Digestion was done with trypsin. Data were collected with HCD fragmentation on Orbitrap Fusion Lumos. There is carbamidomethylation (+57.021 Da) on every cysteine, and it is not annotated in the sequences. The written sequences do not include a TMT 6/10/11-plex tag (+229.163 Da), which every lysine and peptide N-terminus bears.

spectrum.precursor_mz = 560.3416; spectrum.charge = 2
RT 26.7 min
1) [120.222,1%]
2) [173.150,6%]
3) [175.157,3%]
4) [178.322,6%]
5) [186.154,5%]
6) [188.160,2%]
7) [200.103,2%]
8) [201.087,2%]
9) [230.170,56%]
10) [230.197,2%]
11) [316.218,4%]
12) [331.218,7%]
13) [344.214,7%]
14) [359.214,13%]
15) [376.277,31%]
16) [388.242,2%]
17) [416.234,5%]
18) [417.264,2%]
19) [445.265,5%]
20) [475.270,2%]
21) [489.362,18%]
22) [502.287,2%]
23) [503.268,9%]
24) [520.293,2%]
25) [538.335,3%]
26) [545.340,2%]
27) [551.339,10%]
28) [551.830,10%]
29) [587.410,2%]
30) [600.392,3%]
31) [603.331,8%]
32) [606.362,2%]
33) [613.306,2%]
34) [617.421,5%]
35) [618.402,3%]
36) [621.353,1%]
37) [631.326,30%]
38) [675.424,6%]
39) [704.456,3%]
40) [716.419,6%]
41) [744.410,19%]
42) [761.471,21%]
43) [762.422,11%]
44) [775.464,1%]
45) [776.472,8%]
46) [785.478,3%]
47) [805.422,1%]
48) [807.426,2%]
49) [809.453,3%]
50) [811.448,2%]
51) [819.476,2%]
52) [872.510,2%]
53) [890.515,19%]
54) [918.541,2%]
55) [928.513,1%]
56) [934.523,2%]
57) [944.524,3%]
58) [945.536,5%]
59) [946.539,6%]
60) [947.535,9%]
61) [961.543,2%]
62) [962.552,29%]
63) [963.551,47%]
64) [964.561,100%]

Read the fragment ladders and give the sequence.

Taking the precursor at m/z 560.3416 with its charge of 2+, we get a neutral mass of 1118.669 Da.

For the y series, read from the C-terminus and start from water plus a proton (19.018):
y1 376.277: +357.259 = K(+229.16)
y2 489.362: +113.085 = L/I
y3 618.402: +129.040 = E
y4 675.424: +57.022 = G
y6 819.476: +144.052 = maybe G + S; order not shown
The gap from the last y ion to the whole peptide (MH+) is 300.20, which corresponds to A with the terminal +229.16

b series, N-terminal end first, starting from the mass of a proton (1.007):
b2 388.242: +387.235 = maybe A + S, or G + T, after taking off the terminal +229.16; order not shown
b3 445.265: +57.023 = G
b4 502.287: +57.022 = G
b5 631.326: +129.039 = E
b6 744.410: +113.084 = L/I
Between the last b ion and the whole peptide (MH+ - H2O): 357.26 = K(+229.16)

The complement of y 819.476 lies 87.03 from b 388.242: S

Match = ASGGEIK, mass (calc.) = 1118.670 Da. Caveat: nothing in these steps tells L from I.

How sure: near certain
Peak assignments:
230.170 tag ion
376.277 y1
388.242 b2
417.264 a3
445.265 b3
489.362 y2
502.287 b4
551.339 prec-H2O++
551.830 prec-NH3++
600.392 y3-H2O
603.331 a5
618.402 y3
631.326 b5
675.424 y4
716.419 a6
744.410 b6
819.476 y6